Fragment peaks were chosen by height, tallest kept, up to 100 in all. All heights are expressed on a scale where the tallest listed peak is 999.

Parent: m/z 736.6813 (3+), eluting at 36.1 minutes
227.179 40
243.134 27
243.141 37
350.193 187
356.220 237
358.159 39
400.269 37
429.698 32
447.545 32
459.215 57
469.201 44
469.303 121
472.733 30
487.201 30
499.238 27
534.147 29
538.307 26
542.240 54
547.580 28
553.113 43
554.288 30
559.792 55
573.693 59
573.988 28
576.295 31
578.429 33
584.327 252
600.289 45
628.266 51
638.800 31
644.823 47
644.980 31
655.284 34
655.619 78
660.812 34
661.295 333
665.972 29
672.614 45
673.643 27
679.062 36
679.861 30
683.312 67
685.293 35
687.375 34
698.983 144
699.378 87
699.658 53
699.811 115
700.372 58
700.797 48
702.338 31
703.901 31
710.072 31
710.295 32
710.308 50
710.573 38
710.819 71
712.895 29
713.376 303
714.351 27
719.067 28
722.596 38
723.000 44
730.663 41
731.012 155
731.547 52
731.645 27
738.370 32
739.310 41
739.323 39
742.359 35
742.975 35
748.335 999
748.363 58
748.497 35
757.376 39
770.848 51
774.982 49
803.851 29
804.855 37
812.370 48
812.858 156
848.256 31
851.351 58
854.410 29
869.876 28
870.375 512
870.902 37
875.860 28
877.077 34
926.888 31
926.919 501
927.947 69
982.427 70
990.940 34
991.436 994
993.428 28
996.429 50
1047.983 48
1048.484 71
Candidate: LLELDQ[+0.9840]PPQDDEDPDSPKR [99%]
Modified residues: deamidation on Q6; Molecular formula: C93H146N24O38; Calculated monoisotopic mass: 2207.0230 Da; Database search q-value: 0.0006; Taxon: Bos taurus; Measured neutral mass: 2207.022 Da; Residues the ladder does not order: P8-D13, P14-S16, P17-R19
Peak labels:
b2	227.179
internal LE	243.134
y6(2+)	350.193
b3	356.220
internal ELD	358.159
y3	400.269
b4	469.303
internal ELDQ[+0.9840]	487.201
b5	584.327
y17(3+)	661.295
y18(3+)	698.983
y6	699.378
y12(2+)	699.811
b6	713.376
prec-NH3(3+)	731.012
y13-H2O(2+)	739.323
y13(2+)	748.335
y14-H2O(2+)	803.851
y14(2+)	812.858
y15(2+)	870.375
y16(2+)	926.919
y17-H2O(2+)	982.427
y17(2+)	991.436
y18(2+)	1047.983
y18(2+) isotope	1048.484

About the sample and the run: This sample is of Bos taurus origin. Sample conditions: material: feces; setting: rewilded free-ranging herd, forest and coastal foraging; extract: microbial cell protein, in-gel tryptic digest. The enzyme used for digestion was trypsin. Which instrument? timsTOF Pro.